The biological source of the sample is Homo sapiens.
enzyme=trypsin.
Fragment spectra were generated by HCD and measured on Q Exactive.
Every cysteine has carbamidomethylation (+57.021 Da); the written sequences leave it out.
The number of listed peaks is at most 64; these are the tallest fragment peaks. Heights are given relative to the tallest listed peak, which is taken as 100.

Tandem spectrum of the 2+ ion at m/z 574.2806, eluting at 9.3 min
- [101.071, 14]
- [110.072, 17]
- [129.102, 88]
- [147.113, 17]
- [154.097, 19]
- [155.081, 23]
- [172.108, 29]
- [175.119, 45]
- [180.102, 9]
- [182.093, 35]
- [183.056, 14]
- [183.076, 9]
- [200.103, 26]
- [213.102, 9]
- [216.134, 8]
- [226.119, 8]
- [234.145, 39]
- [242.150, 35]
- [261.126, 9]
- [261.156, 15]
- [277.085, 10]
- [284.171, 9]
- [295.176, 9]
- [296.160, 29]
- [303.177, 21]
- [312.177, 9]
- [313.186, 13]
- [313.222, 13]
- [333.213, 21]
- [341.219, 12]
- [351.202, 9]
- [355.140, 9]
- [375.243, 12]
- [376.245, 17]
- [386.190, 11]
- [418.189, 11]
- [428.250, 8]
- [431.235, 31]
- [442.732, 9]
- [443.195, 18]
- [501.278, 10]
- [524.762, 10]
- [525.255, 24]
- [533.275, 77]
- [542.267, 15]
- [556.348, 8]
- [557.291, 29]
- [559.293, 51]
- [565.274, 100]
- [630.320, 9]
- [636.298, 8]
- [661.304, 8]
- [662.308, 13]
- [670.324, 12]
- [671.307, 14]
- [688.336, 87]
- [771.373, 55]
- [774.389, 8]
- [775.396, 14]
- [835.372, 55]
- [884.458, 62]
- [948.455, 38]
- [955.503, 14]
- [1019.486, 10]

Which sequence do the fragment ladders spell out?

Neutral precursor mass: 1146.547 Da, from m/z 574.2806 at charge 2+.

The y ions, taken from the C-terminus, build up from water plus a proton (19.018):
y1 175.119: +156.101 = R
y2 303.177: +128.058 = Q
y3 431.235: +128.058 = Q
y4 559.293: +128.058 = Q
y5 688.336: +129.043 = E
y6 835.372: +147.036 = M(+15.99)
y7 948.455: +113.083 = L/I
y8 1019.486: +71.031 = A
MH+ exceeds the last y ion by 128.07, corresponding to Q

b ions: N-terminus first, starting mass one proton (1.007):
b2 200.103: +199.096 = a gap consistent with A + Q
b3 313.186: +113.083 = L/I

It matches QALM[+15.9949]EQQQR, which is 1146.545 Da by calculation. The masses do not tell L from I, so that choice is not read from the ladders.

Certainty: 99%
Peaks accounted for: 565.274 -> p-H2O^2 | 688.336 -> y5 | 884.458 -> y7-CH4SO | 835.372 -> y6 | 771.373 -> y6-CH4SO | 559.293 -> y4 | 175.119 -> y1 | 948.455 -> y7 | 182.093 -> b2-H2O | 431.235 -> y3 | 296.160 -> b3-NH3 | 172.108 -> a2 | 200.103 -> b2 | 303.177 -> y2 | 443.195 -> b4-NH3 | 542.267 -> y4-NH3 | 101.071 -> a1 | 671.307 -> y5-NH3 | 313.186 -> b3 | 670.324 -> y5-H2O | 418.189 -> y6^2 | 386.190 -> y6-CH4SO^2 | 277.085 -> int(M[+15.9949]E) | 1019.486 -> y8 | 261.126 -> int(LM[+15.9949]) | 295.176 -> b3-H2O | 183.076 -> b2-NH3